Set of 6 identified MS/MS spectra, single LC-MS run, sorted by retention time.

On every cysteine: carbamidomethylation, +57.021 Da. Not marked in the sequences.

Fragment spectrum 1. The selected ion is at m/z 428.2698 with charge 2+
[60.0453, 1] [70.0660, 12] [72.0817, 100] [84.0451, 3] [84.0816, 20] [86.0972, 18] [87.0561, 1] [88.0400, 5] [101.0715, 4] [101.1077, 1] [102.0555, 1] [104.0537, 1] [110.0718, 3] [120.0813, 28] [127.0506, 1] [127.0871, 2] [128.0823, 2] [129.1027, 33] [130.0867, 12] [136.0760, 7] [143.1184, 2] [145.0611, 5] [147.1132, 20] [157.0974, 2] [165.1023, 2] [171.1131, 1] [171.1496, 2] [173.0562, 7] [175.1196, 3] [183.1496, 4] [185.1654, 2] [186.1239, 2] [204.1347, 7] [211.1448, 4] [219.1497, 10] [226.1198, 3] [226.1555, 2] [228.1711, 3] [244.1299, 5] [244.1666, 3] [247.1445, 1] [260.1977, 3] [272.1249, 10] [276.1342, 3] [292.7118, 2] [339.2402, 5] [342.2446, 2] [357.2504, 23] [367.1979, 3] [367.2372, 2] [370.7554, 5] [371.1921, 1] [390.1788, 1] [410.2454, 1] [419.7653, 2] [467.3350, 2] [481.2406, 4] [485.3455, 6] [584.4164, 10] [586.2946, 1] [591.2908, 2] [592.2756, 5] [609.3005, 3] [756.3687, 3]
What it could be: {"DGVVKPLK": 0.99}
Annotated peaks:
| m/z | ion |
|---|---|
| 147.1132 | y1 |
| 260.1977 | y2 |
| 357.2504 | y3 |
| 485.3455 | y4 |
| 584.4164 | y5 |
| 292.7118 | y5^2 |
| 342.2446 | y6^2 |
| 370.7554 | y7^2 |
| 173.0562 | b2 |
| 272.1249 | b3 |
| 371.1921 | b4 |
| 129.1027 | y1-H2O |
| 130.0867 | y1-NH3 |
| 339.2402 | y3-H2O |
| 467.3350 | y4-H2O |
| 88.0400 | a1 |
| 145.0611 | a2 |
| 244.1299 | a3 |
| 157.0974 | internal-GV |
| 183.1496 | internal-PL-CO |
| 211.1448 | internal-PL |
| 226.1555 | internal-KP |
| 228.1711 | internal-VK |
| 70.0660 | P immonium |
| 72.0817 | V immonium |
| 84.0816 | K-NH3 immonium |
| 86.0972 | L/I immonium |
| 101.1077 | K immonium |

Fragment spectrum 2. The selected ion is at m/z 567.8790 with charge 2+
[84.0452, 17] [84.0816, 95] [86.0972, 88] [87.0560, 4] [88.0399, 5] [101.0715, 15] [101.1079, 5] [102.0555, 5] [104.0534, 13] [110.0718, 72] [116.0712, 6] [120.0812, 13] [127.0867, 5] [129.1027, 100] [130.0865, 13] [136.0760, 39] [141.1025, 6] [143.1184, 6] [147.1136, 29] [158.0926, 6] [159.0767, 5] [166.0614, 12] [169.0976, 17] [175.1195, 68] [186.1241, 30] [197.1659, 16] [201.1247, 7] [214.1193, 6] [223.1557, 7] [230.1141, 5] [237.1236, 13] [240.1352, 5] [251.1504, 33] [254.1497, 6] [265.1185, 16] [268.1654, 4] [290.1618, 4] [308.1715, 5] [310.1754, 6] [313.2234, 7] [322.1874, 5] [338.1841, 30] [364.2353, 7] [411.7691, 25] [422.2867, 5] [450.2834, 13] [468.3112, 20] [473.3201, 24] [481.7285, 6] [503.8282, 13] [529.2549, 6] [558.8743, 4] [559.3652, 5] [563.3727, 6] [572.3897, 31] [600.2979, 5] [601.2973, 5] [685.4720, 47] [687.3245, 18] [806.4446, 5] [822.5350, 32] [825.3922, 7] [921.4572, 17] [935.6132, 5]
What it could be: {"KALHLVGLKR": 0.99}
Annotated peaks:
| m/z | ion |
|---|---|
| 175.1195 | y1 |
| 473.3201 | y4 |
| 572.3897 | y5 |
| 685.4720 | y6 |
| 822.5350 | y7 |
| 411.7691 | y7^2 |
| 935.6132 | y8 |
| 468.3112 | y8^2 |
| 503.8282 | y9^2 |
| 313.2234 | b3 |
| 450.2834 | b4 |
| 563.3727 | b5 |
| 158.0926 | y1-NH3 |
| 101.1079 | a1 |
| 422.2867 | a4 |
| 558.8743 | p-H2O^2 |
| 559.3652 | p-NH3^2 |
| 223.1557 | internal-LH-CO |
| 251.1504 | internal-LH |
| 322.1874 | internal-ALH |
| 364.2353 | internal-LHL |
| 84.0816 | K-NH3 immonium |
| 86.0972 | L/I immonium |
| 110.0718 | H immonium |

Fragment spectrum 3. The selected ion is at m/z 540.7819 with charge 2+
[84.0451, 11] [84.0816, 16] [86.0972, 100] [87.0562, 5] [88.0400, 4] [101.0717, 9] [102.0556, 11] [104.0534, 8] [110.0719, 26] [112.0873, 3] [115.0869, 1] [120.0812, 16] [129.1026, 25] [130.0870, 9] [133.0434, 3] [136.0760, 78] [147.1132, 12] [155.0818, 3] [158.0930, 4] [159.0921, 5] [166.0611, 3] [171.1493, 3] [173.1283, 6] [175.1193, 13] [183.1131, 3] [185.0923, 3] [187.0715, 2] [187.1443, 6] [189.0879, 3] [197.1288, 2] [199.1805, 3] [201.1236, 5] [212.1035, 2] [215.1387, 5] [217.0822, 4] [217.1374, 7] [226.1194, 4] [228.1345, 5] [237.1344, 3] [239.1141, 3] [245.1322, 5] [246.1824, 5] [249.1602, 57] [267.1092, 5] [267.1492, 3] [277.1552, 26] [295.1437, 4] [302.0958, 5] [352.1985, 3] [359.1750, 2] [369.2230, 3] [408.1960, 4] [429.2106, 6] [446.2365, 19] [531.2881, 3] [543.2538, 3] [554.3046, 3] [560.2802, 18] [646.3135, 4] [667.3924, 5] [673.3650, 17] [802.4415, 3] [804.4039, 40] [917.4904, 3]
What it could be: {"YIMLNPSSR": 0.99}
Annotated peaks:
| m/z | ion |
|---|---|
| 175.1193 | y1 |
| 446.2365 | y4 |
| 560.2802 | y5 |
| 673.3650 | y6 |
| 804.4039 | y7 |
| 917.4904 | y8 |
| 277.1552 | b2 |
| 408.1960 | b3 |
| 158.0930 | y1-NH3 |
| 429.2106 | y4-NH3 |
| 543.2538 | y5-NH3 |
| 249.1602 | a2 |
| 185.0923 | internal-PS |
| 212.1035 | internal-NP |
| 217.1374 | internal-IM-CO |
| 228.1345 | internal-LN |
| 245.1322 | internal-IM |
| 359.1750 | internal-MLN |
| 86.0972 | L/I immonium |
| 87.0562 | N immonium |
| 104.0534 | M immonium |
| 112.0873 | R-NH3 immonium |
| 136.0760 | Y immonium |

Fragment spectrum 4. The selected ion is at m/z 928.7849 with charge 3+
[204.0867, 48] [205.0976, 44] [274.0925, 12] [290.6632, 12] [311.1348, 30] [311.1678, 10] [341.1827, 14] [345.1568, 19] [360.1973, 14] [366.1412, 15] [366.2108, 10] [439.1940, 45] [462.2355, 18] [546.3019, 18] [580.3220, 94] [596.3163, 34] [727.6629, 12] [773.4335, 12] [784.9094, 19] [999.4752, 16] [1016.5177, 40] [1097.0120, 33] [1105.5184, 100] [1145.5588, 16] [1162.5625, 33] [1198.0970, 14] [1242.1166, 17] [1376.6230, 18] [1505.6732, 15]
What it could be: {"GFVSALPDKLNHECAEGGENLSVGQR": 0.90}
Annotated peaks:
| m/z | ion |
|---|---|
| 360.1973 | y3 |
| 546.3019 | y5 |
| 773.4335 | y7 |
| 1016.5177 | y10 |
| 1145.5588 | y11 |
| 1376.6230 | y13 |
| 1505.6732 | y14 |
| 999.4752 | y18^2 |
| 1105.5184 | y20^2 |
| 205.0976 | b2 |
| 462.2355 | b5 |
| 1097.0120 | y20-NH3^2 |
| 341.1827 | internal-PDK |

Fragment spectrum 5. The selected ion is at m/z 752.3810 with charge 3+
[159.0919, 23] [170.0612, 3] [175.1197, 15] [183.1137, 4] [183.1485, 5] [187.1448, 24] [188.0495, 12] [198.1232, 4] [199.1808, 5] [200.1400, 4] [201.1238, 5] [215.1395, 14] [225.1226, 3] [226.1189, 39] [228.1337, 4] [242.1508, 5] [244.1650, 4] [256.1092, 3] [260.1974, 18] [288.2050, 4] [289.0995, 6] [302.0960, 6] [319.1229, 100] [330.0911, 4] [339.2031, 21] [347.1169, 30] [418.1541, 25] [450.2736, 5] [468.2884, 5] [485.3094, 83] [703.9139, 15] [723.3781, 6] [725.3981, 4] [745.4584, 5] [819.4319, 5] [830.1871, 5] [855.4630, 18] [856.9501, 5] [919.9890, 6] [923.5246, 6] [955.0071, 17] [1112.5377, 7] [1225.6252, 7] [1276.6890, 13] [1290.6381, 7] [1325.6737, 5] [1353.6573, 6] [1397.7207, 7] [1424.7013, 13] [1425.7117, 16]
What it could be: {"CWAQGMDGWRPLQAIPQLK": 0.90}
Annotated peaks:
| m/z | ion |
|---|---|
| 260.1974 | y2 |
| 485.3094 | y4 |
| 703.9139 | y12^2 |
| 855.4630 | y15^2 |
| 955.0071 | y17^2 |
| 347.1169 | b2 |
| 418.1541 | b3 |
| 468.2884 | y4-NH3 |
| 319.1229 | a2 |
| 198.1232 | internal-PQ-CO |
| 226.1189 | internal-PQ |
| 242.1508 | internal-LQ |
| 339.2031 | internal-PLQ |
| 159.0919 | W immonium |

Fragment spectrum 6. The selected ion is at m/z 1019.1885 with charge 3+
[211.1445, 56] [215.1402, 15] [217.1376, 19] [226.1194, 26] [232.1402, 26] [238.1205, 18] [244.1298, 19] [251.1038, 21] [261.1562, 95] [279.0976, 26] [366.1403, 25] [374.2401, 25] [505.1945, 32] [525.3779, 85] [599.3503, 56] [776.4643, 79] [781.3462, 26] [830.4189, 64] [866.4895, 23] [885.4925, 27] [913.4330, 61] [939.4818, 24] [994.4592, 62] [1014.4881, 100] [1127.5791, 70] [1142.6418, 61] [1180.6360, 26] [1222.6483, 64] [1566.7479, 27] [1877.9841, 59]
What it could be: {"KLLGLPEDYLYGQSTSYLTYNDFINK": 0.90}
Annotated peaks:
| m/z | ion |
|---|---|
| 261.1562 | y2 |
| 374.2401 | y3 |
| 913.4330 | y7 |
| 1014.4881 | y8 |
| 1127.5791 | y9 |
| 525.3779 | b5 |
| 866.4895 | b8 |
| 1142.6418 | b10 |
| 244.1298 | y2-NH3 |
| 211.1445 | internal-LP |
| 215.1402 | internal-LT |
| 251.1038 | internal-SY |
| 279.0976 | internal-DY |
| 505.1945 | internal-PEDY |

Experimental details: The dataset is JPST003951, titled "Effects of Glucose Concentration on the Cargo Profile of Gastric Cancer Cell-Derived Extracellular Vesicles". Organism: Mus musculus. Experimental condition: strain: GAN-KP gastric cancer cells; material: extracellular vesicles from conditioned medium. The protease used was trypsin. Spectra from Q Exactive.